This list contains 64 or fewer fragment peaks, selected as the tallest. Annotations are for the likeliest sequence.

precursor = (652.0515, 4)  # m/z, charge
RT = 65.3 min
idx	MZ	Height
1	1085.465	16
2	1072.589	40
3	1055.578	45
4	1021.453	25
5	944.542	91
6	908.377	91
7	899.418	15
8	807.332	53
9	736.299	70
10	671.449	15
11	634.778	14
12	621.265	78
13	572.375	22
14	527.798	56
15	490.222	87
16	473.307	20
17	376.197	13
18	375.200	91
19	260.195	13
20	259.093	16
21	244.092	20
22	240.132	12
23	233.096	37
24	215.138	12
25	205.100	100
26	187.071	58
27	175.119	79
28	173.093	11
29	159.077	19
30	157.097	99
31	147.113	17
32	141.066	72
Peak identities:
y3	375.200
y8	908.377
y4	490.222
y1	175.119
y5	621.265
y6	736.299
b2	187.071
y7	807.332
y9	1021.453
internal DQ	244.092
a2	159.077
internal EE	259.093
b10	1085.465
internal LT	215.138
internal TA	173.093
Assignment: ADQGAERPEMKEEILTADMDAER
Est. probability: 90%
Elemental formula: C105H173N31O42S2 | Calculated monoisotopic mass: 2604.1796 Da | Explained intensity: 52% | Precursor neutral mass: 2604.177 Da
Looks chimeric with: TMQGSEVVNVLK [z=2] - y1 147.113, b2 233.096, y2 260.195, y4 473.307, y5 572.375, y6 671.449, y9 944.542

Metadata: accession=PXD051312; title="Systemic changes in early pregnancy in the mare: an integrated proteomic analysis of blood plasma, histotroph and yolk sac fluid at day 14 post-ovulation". In terms of species, the sample is from Equus caballus. The digestion used trypsin. Fragmented using HCD.